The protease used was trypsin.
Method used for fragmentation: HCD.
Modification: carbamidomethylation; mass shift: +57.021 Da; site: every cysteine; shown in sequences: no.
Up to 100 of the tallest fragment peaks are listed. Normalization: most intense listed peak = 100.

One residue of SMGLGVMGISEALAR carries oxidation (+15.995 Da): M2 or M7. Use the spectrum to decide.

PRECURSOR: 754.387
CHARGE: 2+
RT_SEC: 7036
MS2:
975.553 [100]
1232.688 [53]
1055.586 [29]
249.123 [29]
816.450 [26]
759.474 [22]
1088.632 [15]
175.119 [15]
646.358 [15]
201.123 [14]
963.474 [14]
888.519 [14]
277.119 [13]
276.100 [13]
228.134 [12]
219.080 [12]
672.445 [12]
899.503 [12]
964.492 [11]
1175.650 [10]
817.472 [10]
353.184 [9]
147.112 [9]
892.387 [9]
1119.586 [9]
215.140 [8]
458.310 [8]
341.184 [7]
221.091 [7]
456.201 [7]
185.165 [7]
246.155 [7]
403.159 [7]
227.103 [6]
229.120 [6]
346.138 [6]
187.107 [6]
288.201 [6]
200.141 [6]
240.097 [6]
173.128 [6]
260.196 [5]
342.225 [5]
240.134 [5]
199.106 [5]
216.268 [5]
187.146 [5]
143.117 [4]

The modified residue is M7: SMGLGVM[Oxidation]GISEALAR. b3 at 276.100, y9 at 963.474 and y12 at 1232.688 can be matched with the modification on M7, but not with it on M2.

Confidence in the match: high
Interpreted peaks:
| m/z | ion |
|---|---|
| 175.119 | y1 |
| 219.080 | b2 |
| 228.134 | int(GLG) |
| 246.155 | y2 |
| 276.100 | b3 |
| 646.358 | y6 |
| 816.450 | y8 |
| 963.474 | y9 |
| 1055.586 | y11-CH4SO |
| 1119.586 | y11 |
| 1232.688 | y12 |